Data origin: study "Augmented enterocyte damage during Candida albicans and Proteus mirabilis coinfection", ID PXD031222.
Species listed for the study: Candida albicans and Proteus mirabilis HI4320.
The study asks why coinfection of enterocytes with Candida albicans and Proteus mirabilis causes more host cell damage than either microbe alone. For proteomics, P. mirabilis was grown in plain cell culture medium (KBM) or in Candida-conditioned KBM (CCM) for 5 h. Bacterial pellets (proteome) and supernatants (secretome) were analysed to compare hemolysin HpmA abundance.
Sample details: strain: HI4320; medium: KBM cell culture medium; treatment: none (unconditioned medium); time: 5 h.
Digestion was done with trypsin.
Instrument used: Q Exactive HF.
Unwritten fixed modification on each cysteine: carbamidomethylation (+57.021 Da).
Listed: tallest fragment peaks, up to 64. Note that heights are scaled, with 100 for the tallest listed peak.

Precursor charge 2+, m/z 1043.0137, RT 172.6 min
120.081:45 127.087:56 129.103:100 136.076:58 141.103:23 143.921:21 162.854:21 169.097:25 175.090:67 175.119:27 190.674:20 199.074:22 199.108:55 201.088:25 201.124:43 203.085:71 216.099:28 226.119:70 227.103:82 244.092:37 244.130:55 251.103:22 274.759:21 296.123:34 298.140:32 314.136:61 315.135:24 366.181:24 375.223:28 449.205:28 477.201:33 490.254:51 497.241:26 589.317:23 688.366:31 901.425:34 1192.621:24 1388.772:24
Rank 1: AMTPESYIGFASQLVDKLD
Confidence: 0.90
Mods: none
Elemental formula: C93H145N21O31S
Theoretical neutral mass: 2084.0136 Da
Error: -0.4 ppm
Share of listed intensity explained: 34%
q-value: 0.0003
Protein match: Adenylosuccinate lyase (purB, B4EVG0)
Residues: 438-456
Neutral mass: 2084.013 Da
Order not shown by the fragments: A1-M2, T3-I8, G9-L14, K17-D19
Fragment matches:
mz,ion
120.08,imm(F)
136.08,imm(Y)
175.09,a2
203.09,b2
296.12,PES-H2O internal
314.14,PES internal
375.22,y3
477.20,PESY internal
490.25,y4
589.32,y5
1192.62,y11